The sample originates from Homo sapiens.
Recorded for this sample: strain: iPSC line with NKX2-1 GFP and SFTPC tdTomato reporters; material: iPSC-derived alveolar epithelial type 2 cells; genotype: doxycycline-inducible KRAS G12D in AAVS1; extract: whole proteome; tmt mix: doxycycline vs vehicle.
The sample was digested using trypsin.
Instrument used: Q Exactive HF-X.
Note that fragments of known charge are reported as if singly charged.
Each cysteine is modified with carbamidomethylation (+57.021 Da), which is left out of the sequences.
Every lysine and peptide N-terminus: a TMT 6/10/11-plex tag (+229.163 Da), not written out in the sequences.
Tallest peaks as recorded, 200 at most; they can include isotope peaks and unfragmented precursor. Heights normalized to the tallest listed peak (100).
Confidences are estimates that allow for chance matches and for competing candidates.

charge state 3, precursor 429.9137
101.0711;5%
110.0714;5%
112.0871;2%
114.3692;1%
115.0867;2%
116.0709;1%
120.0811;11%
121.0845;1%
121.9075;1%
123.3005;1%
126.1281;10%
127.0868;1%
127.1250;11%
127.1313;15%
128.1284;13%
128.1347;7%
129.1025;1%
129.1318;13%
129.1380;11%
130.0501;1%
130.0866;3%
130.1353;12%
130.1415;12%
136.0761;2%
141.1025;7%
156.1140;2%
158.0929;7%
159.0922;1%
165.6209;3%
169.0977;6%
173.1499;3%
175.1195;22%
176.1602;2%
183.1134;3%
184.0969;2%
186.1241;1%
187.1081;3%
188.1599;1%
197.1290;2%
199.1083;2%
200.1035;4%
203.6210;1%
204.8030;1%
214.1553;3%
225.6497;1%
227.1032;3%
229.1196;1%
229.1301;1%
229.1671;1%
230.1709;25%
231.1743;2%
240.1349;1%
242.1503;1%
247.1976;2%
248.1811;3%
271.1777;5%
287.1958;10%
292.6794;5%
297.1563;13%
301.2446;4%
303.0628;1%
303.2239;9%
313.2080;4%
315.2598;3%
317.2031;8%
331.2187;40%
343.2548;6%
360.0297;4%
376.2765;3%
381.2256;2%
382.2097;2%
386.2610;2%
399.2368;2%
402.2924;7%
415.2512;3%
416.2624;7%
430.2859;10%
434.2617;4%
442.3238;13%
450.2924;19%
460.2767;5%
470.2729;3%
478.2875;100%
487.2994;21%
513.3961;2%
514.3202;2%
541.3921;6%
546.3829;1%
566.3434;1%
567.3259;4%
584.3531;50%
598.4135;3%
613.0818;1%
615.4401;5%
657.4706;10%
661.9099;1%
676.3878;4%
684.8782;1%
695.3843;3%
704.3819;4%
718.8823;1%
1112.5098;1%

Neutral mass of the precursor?
1286.719 Da, calculated as (m/z − 1.00728) × 3.

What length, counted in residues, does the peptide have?
Number of residues: 9.

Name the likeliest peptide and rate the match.
TFPEPAQLR
Posterior probability: 99%

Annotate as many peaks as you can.
101.0711 [imm Q] | 112.0871 [imm R-NH3] | 120.0811 [imm F] | 121.0845 [imm F iso1] | 126.1281 [reporter ion] | 127.1250 [reporter ion] | 127.1313 [reporter ion] | 128.1284 [reporter ion] | 128.1347 [reporter ion] | 129.1318 [reporter ion] | 129.1380 [reporter ion] | 130.1353 [reporter ion] | 130.1415 [reporter ion] | 141.1025 [int. PA-CO] | 158.0929 [y1-NH3] | 169.0977 [int. PA] | 175.1195 [y1] | 199.1083 [int. PE-CO] | 200.1035 [int. AQ] | 214.1553 [int. QL-CO] | 227.1032 [int. PE] | 230.1709 [cleaved tag] | 231.1743 [cleaved tag iso1] | 242.1503 [int. QL] | 271.1777 [y2-NH3] | 292.6794 [y5^2+] | 297.1563 [int. PAQ] | 303.2239 [a1] | 331.2187 [b1] | 399.2368 [y3-NH3] | 416.2624 [y3] | 450.2924 [a2] | 460.2767 [b2-H2O] | 470.2729 [y4-NH3] | 478.2875 [b2] | 487.2994 [y4] | 567.3259 [y5-NH3] | 584.3531 [y5] | 676.3878 [a4] | 695.3843 [y6-H2O] | 704.3819 [b4]

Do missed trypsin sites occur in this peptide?
Zero.

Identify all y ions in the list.
y1, y3, y4 and y5.

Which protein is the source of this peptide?
Zinc finger protein 579 (ZNF579, Q8NAF0), residues 108 to 116.

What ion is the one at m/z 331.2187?
The peak at m/z 331.2187 belongs to b1, i.e. the first residue (T), charge 1+.